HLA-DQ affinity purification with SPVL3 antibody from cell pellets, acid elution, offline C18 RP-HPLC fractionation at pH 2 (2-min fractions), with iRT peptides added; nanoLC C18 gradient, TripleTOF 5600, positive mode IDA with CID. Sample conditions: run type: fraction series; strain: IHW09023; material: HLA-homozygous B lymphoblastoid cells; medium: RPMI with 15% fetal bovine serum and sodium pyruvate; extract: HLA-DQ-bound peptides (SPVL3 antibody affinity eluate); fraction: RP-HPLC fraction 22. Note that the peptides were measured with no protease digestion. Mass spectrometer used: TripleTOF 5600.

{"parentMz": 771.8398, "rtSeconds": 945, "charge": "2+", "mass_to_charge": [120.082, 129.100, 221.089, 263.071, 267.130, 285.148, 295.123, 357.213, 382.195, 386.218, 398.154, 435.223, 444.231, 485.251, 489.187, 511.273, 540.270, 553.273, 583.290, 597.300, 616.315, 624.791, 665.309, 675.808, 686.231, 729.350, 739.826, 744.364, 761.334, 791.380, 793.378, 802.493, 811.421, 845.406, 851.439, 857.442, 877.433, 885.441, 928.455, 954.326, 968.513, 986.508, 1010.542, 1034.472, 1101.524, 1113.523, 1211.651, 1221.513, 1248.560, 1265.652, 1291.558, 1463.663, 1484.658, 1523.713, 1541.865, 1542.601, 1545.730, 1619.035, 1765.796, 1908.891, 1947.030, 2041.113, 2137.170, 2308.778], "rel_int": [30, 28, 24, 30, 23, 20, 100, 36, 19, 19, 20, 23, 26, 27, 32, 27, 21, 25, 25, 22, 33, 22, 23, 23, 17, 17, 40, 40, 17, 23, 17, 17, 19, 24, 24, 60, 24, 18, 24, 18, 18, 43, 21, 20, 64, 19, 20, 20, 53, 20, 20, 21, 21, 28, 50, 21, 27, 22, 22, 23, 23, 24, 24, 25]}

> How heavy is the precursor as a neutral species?
Evaluating 2 × (m/z − 1.00728) gives 1541.665 Da.

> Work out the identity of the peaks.
295.123  y2
686.231  y5
357.213  b3
444.231  b4
616.315  b6
744.364  b7
857.442  b8
986.508  b9
1101.524  b10
1248.560  b11
624.791  b11²⁺
968.513  b9-H2O
485.251  b9-NH3²⁺
120.082  immonium F

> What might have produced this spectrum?
KEVSGDQIEDM(+15.99)FE
Confidence: 99%

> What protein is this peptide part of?
Syntaxin-11 (STX11, O75558), residues 170 to 182.

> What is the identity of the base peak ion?
You are looking at y2 at m/z 295.123, which corresponds to the last 2 residues (FE), charge 1+.

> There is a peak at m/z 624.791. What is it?
mz=624.791; ion=b11²⁺; description=the first 11 residues (KEVSGDQIEDM), charge 2+